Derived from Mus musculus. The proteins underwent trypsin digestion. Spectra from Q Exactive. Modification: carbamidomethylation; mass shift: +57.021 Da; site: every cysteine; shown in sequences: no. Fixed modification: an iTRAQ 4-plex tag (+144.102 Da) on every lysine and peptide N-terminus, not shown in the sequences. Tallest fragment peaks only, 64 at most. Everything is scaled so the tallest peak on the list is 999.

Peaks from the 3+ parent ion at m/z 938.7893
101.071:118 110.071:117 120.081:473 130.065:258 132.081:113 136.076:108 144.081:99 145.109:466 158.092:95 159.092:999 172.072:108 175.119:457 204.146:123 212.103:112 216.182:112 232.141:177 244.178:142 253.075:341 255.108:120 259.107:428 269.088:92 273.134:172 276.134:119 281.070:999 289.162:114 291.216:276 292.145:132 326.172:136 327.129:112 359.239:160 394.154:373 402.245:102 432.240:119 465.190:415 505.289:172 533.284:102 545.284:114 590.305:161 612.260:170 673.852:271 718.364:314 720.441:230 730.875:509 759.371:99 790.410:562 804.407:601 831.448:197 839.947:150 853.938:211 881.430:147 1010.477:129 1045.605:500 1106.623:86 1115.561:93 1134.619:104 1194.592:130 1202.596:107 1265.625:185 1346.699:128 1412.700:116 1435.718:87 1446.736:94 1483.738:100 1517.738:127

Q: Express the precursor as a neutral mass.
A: 2813.346 Da, the result of (m/z minus 1.00728) times 3.

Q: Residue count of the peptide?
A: A total of 25 residues.

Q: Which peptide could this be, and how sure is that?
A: SGPFGQIFRPDNFVFGQSGAGNNWA
Assignment confidence: almost certain

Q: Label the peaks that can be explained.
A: 276.134: y2, 232.141: b1, 289.162: b2, 533.284: b4, 590.305: b5, 718.364: b6, 831.448: b7, 1134.619: b9, 1346.699: b11, 673.852: b11++, 730.875: b12++, 804.407: b13++, 853.938: b14++, 204.146: a1, 505.289: a4, 1106.623: a9, 327.129: internal PDN, 101.071: imm Q, 120.081: imm F, 159.092: imm W, 145.109: whole tag

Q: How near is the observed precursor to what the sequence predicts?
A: Referenced to the computed m/z of 938.7883, the error is +1.0 ppm.

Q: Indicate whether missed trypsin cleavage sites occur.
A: None.